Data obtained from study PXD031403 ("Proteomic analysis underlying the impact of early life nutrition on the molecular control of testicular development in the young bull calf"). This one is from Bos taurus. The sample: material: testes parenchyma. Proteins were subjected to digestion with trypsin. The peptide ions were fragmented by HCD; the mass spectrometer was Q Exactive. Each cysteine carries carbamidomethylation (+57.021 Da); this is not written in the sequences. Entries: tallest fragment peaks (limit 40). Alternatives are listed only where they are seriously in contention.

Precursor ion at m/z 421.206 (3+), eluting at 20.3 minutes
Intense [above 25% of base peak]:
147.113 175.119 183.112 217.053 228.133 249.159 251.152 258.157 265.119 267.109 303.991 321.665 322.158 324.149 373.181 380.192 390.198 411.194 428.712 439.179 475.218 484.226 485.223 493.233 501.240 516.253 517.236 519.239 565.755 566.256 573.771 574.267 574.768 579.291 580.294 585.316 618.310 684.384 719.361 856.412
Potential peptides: {"LYEHTVEGGEK": "confident"}
PTMs: none
Explained intensity: 37%
Bonds covered: 8 of 10
Measured neutral mass: 1260.596 Da
Assigned peaks: y_1 (147.113) | y_4 (390.198) | y_5 (519.239) | y_6 (618.310) | y_7 (719.361) | y_8 (856.412) | y_8++ (428.712) | y_9++ (493.233) | y_10++ (574.768) | y_9-H2O++ (484.226) | y_10-H2O++ (565.755) | y_10-NH3++ (566.256) | a_2 (249.159)